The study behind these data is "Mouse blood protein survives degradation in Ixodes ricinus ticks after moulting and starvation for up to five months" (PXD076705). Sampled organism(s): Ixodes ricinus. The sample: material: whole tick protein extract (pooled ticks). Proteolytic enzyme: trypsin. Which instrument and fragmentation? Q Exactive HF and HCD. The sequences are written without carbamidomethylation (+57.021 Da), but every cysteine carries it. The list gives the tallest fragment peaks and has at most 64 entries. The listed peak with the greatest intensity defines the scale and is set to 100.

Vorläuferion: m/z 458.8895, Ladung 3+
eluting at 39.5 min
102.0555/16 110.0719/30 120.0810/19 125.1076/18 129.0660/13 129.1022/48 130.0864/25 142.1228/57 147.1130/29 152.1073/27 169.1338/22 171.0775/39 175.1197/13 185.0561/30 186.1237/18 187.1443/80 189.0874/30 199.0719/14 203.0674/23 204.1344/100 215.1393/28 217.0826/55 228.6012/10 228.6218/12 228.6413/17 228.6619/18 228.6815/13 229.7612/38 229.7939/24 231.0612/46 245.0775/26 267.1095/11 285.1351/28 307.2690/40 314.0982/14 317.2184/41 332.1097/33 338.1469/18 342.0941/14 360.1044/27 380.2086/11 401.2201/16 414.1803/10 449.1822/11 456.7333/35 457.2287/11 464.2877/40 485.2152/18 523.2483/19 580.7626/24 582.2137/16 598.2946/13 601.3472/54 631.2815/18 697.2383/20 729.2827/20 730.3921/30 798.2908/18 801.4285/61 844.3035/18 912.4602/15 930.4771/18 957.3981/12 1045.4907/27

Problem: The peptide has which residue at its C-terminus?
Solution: Lysine (K).

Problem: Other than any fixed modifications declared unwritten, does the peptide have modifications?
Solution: Negative.

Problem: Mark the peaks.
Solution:
147.11  y1
204.13  y2
317.22  y3
464.29  y4
601.35  y5
730.39  y6
801.43  y7
401.22  y7^2+
930.48  y8
1045.49  y9
523.25  y9^2+
580.76  y10^2+
631.28  y11^2+
215.14  b2
129.10  y1-H2O
130.09  y1-NH3
186.12  y2-H2O
912.46  y8-H2O
456.73  y8-H2O^2+
457.23  y8-NH3^2+
187.14  a2
189.09  int TD-CO
199.07  int TD-H2O
203.07  int DD-CO
217.08  int TD
231.06  int DD
245.08  int DE
267.11  int EH
285.14  int HF
314.10  int TDD-H2O
332.11  int TDD
338.15  int AEH
342.09  int DDE-H2O
360.10  int DDE
414.18  int EHF
485.22  int AEHF
102.06  Imm-E
110.07  Imm-H
120.08  Imm-F

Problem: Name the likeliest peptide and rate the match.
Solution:
* LTDDEAEHFLGK 0.99

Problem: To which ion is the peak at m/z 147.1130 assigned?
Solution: m/z 147.1130 is due to y1, that is, the last residue (K), charge 1+.

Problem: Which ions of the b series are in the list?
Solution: b2.

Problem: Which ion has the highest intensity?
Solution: m/z 204.1344 is y2: the last 2 residues (GK), charge 1+.

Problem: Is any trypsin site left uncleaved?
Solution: There are none.